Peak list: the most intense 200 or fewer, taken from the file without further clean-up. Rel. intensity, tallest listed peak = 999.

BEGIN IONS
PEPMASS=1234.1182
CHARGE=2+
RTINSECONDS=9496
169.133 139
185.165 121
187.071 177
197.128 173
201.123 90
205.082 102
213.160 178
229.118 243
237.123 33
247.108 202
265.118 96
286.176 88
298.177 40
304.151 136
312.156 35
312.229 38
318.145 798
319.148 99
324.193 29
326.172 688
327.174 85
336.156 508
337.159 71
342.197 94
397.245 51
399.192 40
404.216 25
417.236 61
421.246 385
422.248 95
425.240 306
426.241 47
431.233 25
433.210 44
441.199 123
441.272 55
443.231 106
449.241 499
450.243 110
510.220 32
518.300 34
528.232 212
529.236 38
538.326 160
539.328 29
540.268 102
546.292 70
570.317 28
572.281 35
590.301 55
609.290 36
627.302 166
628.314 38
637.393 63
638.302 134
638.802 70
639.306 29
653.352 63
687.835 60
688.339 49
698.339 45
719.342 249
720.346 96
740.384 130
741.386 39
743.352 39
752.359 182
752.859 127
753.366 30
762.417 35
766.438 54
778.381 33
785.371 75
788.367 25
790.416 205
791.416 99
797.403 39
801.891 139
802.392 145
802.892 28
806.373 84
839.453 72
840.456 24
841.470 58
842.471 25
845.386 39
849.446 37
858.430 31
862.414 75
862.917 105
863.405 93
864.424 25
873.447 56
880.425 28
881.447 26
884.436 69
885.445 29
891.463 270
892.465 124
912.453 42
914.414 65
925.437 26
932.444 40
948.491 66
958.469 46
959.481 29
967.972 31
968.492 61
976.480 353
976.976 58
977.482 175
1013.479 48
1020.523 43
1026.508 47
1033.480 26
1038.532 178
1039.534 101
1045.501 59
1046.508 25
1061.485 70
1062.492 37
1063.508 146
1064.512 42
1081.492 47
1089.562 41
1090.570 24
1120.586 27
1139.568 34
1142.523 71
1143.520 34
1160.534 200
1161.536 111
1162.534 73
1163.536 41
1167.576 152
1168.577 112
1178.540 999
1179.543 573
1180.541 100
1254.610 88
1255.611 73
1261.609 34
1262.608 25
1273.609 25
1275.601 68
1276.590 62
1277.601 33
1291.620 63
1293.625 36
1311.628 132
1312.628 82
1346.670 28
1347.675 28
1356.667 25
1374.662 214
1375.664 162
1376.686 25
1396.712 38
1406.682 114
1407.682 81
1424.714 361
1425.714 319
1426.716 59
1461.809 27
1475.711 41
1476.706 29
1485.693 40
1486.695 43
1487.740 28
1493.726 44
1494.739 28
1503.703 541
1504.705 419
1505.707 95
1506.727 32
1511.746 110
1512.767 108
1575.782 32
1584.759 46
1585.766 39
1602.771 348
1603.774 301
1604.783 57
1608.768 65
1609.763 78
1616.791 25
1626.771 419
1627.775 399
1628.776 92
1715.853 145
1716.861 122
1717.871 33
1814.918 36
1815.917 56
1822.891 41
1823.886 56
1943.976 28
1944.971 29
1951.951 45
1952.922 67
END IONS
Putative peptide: YTALPPFTFESGISDPVEVIVEG
Conf.: confident
Modifications: none
Formula: C115H171N23O37
Precursor mass error: +0.5 ppm
Share of listed intensity explained: 47%
Bonds covered: 18 of 22
Protein: Alpha-1B-glycoprotein (A1bg, Q19LI2)
Organism: Mus musculus
Fragment ions: 205.08 y2, 304.15 y3, 417.24 y4, 841.47 y8, 265.12 b2, 336.16 b3, 449.24 b4, 546.29 b5, 790.42 b7, 891.46 b8, 1038.53 b9, 1167.58 b10, 1254.61 b11, 1311.63 b12, 1424.71 b13, 1511.75 b14, 1626.77 b15, 1822.89 b17, 1951.95 b18, 187.07 y2-H2O, 247.11 b2-H2O, 318.15 b3-H2O, 431.23 b4-H2O, 873.45 b8-H2O, 1020.52 b9-H2O, 1293.63 b12-H2O, 1493.73 b14-H2O, 1608.77 b15-H2O, 237.12 a2, 421.25 a4, 518.30 a5, 762.42 a7, 1139.57 a10, 1396.71 a13, 286.18 internal TAL, 312.16 internal DPV, 312.23 internal VIV, 324.19 internal EVI-H2O, 326.17 internal PVE, 342.20 internal EVI, 399.19 internal SDPV, 425.24 internal PVEV, 441.20 internal DPVE, 441.27 internal VEVI, 443.23 internal PPFT, 538.33 internal PVEVI, 590.30 internal PPFTF, 637.39 internal PVEVIV, 719.34 internal PPFTFE, 319.15 b3-H2O M+1, 327.17 internal PVE M+1, 337.16 b3 M+1, 422.25 a4 M+1, 426.24 internal PVEV M+1, 450.24 b4 M+1, 539.33 internal PVEVI M+1, 720.35 internal PPFTFE M+1, 791.42 b7 M+1, 842.47 y8 M+1, 892.47 b8 M+1, 1039.53 b9 M+1, 1168.58 b10 M+1, 1255.61 b11 M+1, 1312.63 b12 M+1, 1425.71 b13 M+1, 1426.72 b13 M+2, 1494.74 b14-H2O M+1, 1512.77 b14 M+1, 1609.76 b15-H2O M+1, 1627.78 b15 M+1, 1628.78 b15 M+2, 1823.89 b17 M+1

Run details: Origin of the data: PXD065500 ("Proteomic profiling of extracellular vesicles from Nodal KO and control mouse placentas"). The biological material was derived from Mus musculus. Recorded for this sample: material: placental extracellular vesicles; time: embryonic day 10.5; extract: size exclusion chromatography EVs, gel band. Protease for the digest: trypsin. The instrument was Orbitrap Fusion.